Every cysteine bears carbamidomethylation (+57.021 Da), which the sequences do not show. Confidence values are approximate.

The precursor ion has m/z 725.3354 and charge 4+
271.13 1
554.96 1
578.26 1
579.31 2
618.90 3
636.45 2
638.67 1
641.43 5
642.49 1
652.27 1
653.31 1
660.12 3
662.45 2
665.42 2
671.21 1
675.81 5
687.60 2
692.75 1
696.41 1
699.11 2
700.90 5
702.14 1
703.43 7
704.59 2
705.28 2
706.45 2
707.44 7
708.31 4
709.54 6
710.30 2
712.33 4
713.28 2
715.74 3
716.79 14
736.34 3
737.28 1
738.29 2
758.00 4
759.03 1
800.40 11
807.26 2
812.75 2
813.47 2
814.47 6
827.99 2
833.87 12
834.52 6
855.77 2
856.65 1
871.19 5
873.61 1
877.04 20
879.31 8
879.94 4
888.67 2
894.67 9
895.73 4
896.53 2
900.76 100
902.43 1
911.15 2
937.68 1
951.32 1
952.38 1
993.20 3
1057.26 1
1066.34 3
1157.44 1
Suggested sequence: AQAETGEVKGHYLNATAGTCEEMM(ox)KR
Assignment confidence: uncertain, 50%
Also possible: AQAETGEVKGHYLNATAGTCEEM(ox)MKR, uncertain, 45%
Protein: Ribulose bisphosphate carboxylase large chain (rbcL, P00877)
Protein's organism: Chlamydomonas reinhardtii
Measured neutral mass: 2897.312 Da
Peak labels (top candidate): 700.90 (y12(2+)), 758.00 (y13(2+)), 800.40 (y21(3+)), 814.47 (y14(2+)), 833.87 (y22(3+)), 877.04 (y23(3+)), 894.67 (y24-H2O(3+)), 900.76 (y24(3+)), 993.20 (y17(2+))

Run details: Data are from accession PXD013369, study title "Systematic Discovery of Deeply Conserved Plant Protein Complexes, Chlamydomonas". Derived from Chlamydomonas reinhardtii. The sample: run type: fraction series; material: whole cells; fraction: 50. Digestion: trypsin. These are CID spectra. Fragment tolerance: 0.5 m/z.